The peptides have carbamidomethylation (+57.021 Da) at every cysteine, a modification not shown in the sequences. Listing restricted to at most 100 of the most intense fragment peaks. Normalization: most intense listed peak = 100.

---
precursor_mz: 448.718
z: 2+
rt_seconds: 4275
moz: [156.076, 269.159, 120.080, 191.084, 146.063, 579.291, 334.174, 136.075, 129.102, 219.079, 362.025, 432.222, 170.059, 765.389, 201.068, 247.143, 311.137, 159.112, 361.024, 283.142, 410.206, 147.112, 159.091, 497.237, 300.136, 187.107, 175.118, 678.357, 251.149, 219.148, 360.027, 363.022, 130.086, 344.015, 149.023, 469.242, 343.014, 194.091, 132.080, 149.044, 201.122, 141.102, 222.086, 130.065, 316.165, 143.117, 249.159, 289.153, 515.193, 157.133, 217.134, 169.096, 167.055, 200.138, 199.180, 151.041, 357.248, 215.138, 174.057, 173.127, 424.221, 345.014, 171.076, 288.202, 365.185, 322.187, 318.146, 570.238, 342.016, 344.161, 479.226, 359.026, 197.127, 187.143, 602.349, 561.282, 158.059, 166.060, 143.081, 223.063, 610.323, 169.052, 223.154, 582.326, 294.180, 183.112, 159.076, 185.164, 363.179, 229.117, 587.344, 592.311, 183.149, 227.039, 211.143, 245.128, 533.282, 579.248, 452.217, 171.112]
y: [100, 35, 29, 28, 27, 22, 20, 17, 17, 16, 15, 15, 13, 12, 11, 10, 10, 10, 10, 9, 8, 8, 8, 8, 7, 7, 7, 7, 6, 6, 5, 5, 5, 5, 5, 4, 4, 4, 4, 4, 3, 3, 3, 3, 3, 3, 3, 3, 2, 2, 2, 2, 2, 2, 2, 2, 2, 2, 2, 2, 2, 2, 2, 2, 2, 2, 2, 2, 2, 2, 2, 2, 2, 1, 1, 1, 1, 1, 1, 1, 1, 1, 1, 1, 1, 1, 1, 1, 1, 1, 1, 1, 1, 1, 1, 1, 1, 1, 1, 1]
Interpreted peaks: y1 +H 156.076; y2 +L 269.159; y3 +Y 432.222; y4 +F 579.291; y5 +V 678.357; y6 +S 765.389; b2 +MS 219.079; b3 +V 318.146; y2-18 251.149; y4-18 561.282; b2-18 201.068; b3-18 300.136; a2 191.084; SV-28 internal 159.112; SV-18 internal 169.096; SV internal 187.107; VF-28 internal 219.148; VF internal 247.143; FY-28 internal 283.142; FY internal 311.137; SVF-18 internal 316.165; SVF internal 334.174; VFY internal 410.206; FYL internal 424.221; SVFY internal 497.237; imm(F) 120.080; imm(Y) 136.075
Possible peptides:
  MSVFYLH, 99%
Theoretical neutral mass: 895.4262 Da
Bonds covered: 6 of 6
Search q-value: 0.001
Protein match: Titin (Ttn, A2ASS6)
Location: 5895-5901
Taxon: Mus musculus

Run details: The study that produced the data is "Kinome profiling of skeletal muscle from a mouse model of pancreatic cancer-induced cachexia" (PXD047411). The sample was taken from Mus musculus. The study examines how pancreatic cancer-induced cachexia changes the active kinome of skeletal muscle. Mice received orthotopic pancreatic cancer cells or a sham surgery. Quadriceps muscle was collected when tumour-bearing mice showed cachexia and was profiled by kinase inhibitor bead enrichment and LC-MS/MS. Recorded for this sample: strain: C57BL/6J; material: quadriceps muscle; extract: multiplexed kinase inhibitor bead enrichment. Enzyme used for proteolysis: trypsin. The instrument in this experiment was Q Exactive HF; ions were fragmented by HCD.